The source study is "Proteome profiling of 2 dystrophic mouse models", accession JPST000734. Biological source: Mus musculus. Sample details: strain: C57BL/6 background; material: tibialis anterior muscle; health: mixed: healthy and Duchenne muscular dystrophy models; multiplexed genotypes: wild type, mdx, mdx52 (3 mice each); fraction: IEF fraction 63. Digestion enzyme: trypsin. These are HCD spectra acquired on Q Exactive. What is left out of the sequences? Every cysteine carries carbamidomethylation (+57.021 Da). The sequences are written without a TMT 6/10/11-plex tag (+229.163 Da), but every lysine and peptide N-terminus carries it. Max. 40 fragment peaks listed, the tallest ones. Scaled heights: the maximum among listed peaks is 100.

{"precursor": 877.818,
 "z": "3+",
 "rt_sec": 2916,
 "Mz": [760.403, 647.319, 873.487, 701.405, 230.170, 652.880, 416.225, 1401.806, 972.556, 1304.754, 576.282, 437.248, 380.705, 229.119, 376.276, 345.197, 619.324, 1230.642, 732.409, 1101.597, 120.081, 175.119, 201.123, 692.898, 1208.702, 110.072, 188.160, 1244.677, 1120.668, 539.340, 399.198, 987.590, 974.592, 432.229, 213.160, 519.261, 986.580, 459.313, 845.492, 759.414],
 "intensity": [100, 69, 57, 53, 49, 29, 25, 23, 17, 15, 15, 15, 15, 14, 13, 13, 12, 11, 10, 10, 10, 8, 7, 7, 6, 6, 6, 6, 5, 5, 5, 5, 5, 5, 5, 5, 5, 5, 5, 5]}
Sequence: DSSGALIVQ(+0.98)EPPSFVTKPGSR
Estimated confidence: very strong
Share of listed intensity explained: 87%
Cleavages seen: 14 of 20
Precursor neutral mass: 2630.432 Da
Fragment assignments:
y1	175.119
y4	416.225
y8	1120.668
y10	1304.754
y10 2+	652.880
y11	1401.806
y11 2+	701.405
b1	345.197
b2	432.229
b3	519.261
b4	576.282
b5	647.319
b6	760.403
b7	873.487
b8	972.556
b9	1101.597
b10	1230.642
y4-NH3	399.198
y11-NH3 2+	692.898
a5	619.324
a6	732.409
a7	845.492
int(VT)	201.123
int(IV)	213.160
int(VQ(+0.98))	229.119
int(TK)	459.313
immonium F	120.081
intact tag	230.170